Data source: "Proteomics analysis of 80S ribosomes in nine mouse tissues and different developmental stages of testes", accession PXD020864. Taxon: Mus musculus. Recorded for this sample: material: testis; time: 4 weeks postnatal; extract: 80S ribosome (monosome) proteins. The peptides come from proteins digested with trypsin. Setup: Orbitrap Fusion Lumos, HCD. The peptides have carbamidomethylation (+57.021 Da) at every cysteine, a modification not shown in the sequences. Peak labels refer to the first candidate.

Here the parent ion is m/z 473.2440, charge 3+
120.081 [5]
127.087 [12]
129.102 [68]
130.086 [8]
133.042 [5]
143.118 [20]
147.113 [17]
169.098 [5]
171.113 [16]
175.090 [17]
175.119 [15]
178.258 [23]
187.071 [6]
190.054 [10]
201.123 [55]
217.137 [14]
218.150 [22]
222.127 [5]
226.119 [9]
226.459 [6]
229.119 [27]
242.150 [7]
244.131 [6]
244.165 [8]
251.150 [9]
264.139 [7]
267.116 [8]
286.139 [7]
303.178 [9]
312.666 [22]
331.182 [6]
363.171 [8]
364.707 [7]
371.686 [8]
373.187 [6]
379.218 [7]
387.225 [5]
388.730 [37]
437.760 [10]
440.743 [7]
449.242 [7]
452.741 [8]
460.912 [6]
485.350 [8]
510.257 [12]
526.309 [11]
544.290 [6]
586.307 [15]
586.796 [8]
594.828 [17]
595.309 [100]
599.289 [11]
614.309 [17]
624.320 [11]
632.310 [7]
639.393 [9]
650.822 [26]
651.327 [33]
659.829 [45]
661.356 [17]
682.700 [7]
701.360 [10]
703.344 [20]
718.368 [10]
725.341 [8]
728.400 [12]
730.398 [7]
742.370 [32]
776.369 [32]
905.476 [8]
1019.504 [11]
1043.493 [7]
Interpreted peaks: 129.102 y1-H2O, 130.086 y1-NH3, 143.118 GL-CO internal, 147.113 y1, 171.113 GL internal, 187.071 EG internal, 201.123 a2, 218.150 y2, 229.119 b2, 244.131 DK internal, 286.139 b3, 312.666 b6-H2O 2+, 331.182 y6 2+, 452.741 y8 2+, 510.257 y9 2+, 586.307 y11-H2O 2+, 586.796 y11-NH3 2+, 595.309 y11 2+, 650.822 y12-H2O 2+, 651.327 y12-NH3 2+, 659.829 y12 2+, 661.356 y6, 776.369 y7, 1019.504 y9
Proposed peptide: VEGLDKDGEKEAK [0.99]
Mods: none
Theoretical neutral mass: 1416.7096 Da
Mass error: +0.4 ppm
Explained intensity: 54%
Bonds covered: 9 of 12
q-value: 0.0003
Precursor neutral mass: 1416.710 Da